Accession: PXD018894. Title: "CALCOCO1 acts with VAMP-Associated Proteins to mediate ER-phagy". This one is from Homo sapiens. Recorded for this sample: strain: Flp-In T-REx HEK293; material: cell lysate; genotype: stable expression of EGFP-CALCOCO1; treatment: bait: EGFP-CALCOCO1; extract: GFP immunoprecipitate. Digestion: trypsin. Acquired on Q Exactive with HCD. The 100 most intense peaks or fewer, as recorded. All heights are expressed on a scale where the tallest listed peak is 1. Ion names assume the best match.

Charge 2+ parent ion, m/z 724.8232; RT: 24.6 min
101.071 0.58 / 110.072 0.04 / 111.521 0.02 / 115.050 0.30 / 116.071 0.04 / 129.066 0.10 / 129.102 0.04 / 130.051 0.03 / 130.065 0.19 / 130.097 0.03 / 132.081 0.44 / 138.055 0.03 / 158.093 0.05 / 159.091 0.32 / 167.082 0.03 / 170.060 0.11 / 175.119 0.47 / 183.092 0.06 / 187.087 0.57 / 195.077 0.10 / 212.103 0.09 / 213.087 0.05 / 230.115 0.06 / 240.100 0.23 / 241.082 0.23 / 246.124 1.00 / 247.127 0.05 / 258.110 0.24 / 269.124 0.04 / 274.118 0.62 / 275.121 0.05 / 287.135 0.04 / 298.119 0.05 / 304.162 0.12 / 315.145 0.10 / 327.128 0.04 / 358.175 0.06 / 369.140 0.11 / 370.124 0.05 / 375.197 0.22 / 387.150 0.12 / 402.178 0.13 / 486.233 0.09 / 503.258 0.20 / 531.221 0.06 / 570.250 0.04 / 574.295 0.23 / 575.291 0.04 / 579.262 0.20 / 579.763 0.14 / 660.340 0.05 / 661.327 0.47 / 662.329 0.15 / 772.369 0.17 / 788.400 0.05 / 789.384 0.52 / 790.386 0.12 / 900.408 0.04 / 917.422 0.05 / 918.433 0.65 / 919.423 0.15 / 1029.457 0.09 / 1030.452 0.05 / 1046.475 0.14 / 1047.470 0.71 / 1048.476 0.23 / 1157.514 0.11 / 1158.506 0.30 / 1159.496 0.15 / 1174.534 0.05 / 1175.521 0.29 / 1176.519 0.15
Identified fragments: 175.119 y1 +R, 304.162 y2 +Q[Deamidated], 375.197 y3 +A, 503.258 y4 +Q, 574.295 y5 +A, 661.327 y6 +S, 789.384 y7 +Q, 918.433 y8 +E, 1047.470 y9 +E, 1175.521 y10 +Q, 274.118 b2 +SW, 402.178 b3 +Q, 531.221 b4 +E, 158.093 y1-NH3, 287.135 y2-NH3, 358.175 y3-NH3, 486.233 y4-NH3, 772.369 y7-NH3, 900.408 y8-H2O, 1029.457 y9-H2O, 1157.514 y10-H2O, 1158.506 y10-NH3, 579.262 y10-H2O++, 246.124 a2, 230.115 int. QE-CO, 240.100 int. QE-H2O, 258.110 int. QE, 315.145 int. WQ, 369.140 int. QEE-H2O, 387.150 int. QEE, 101.071 Q immonium, 159.091 W immonium, 247.127 a2 isotope, 275.121 b2 isotope, 579.763 y10-H2O++ isotope, 662.329 y6 isotope, 790.386 y7 isotope, 1030.452 y9-H2O isotope, 1048.476 y9 isotope, 1176.519 y10 isotope
Best match: SWQEEQSAQAQ[Deamidated]R (high)
Modified residues: deamidation on Q11; Theoretical neutral mass: 1447.6328 Da; Matched intensity: 74%; Bond coverage: 10 of 11; Observed mass: 1447.632 Da